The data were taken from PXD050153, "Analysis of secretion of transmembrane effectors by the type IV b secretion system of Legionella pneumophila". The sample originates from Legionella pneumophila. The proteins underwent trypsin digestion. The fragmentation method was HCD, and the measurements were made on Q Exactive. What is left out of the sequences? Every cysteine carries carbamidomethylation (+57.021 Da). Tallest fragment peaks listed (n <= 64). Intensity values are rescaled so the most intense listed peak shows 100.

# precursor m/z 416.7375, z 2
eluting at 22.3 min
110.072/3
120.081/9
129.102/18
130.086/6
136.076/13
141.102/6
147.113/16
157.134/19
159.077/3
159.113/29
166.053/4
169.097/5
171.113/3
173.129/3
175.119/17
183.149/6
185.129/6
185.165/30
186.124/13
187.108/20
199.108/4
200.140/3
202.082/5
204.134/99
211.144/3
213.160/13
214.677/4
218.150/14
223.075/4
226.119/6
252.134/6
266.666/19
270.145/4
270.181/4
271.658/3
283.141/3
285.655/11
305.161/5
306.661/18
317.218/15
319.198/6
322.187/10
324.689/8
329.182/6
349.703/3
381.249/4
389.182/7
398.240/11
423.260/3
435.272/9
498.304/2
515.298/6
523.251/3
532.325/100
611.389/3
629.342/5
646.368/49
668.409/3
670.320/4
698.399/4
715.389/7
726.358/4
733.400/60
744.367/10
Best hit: VSNPIFR
ID confidence: very high, 99%
Error: +0.2 ppm; Explained intensity: 46%; Backbone bonds with an ion: 6 of 6; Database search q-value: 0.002; Stretches of unproven order: none
Fragment annotation: 532.325 (y4), 733.400 (y6), 646.368 (y5), 159.113 (a2), 187.108 (b2), 266.666 (y4²⁺), 175.119 (y1), 322.187 (y2), 435.272 (y3), 120.081 (Imm-F), 715.389 (y6-H2O), 515.298 (y4-NH3), 183.149 (internal PI-CO), 629.342 (y5-NH3), 305.161 (y2-NH3), 202.082 (internal SN), 169.097 (b2-H2O), 211.144 (internal PI), 283.141 (b3-H2O)